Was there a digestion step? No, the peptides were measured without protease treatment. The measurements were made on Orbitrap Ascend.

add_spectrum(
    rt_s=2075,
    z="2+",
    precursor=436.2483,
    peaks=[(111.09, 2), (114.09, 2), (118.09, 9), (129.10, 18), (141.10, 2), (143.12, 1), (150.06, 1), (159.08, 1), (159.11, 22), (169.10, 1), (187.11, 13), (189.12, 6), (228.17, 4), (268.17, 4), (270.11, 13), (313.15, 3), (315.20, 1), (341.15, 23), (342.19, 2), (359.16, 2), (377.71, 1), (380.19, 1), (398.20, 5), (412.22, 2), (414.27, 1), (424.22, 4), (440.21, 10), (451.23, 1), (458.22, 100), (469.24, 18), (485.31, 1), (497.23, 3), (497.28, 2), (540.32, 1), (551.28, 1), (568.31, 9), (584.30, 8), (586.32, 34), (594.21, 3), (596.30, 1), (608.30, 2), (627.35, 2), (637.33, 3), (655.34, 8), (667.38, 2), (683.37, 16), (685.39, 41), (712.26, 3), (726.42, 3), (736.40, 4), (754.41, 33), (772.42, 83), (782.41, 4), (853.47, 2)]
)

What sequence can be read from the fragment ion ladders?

The neutral mass calculated from the precursor m/z 436.2483 and charge 2+ is 870.482 Da.

y ladder, starting at 19.018 for water plus a proton, read from the C-terminus:
y1 118.09: +99.07 = V
y2 189.12: +71.03 = A
y? 458.22: +269.10 = a gap (residues unknown)
y? 586.32: +128.10 = K
y? 685.39: +99.07 = V
y? 772.42: +87.03 = S
The last y ion falls 99.07 short of MH+, which corresponds to V

b series, N-terminal end first, starting from the mass of a proton (1.007):
b2 187.11: +186.10 = a gap that could be S + V
b4 414.27: +227.16 = a gap that could be K + V
b? 683.37: +269.10 = a gap (residues unknown)
b? 754.41: +71.04 = A
The last b ion falls 99.07 short of MH+ minus water, which corresponds to V

So far the sequence reads VSVK[269.10 Da]AV, with masses in place of the unread parts.

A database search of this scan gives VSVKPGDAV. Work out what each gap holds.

269.10 = PGD (calculated 269.101)
Total: 870.481 Da calculated, 870.482 Da from the precursor.

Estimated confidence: 99%
Identified fragments: 118.09 y(1), 159.11 a(2), 169.10 b(2)-H2O, 187.11 b(2), 189.12 y(2), 228.17 internal VK, 268.17 b(3)-H2O, 270.11 internal PGD, 315.20 internal SVK, 341.15 internal PGDA, 342.19 b(7)(2+), 377.71 b(8)(2+), 398.20 internal KPGD, 414.27 b(4), 440.21 y(5)-H2O, 458.22 y(5), 568.31 y(6)-H2O, 586.32 y(6), 667.38 y(7)-H2O, 683.37 b(7), 685.39 y(7), 726.42 a(8), 736.40 b(8)-H2O, 754.41 b(8), 772.42 y(8)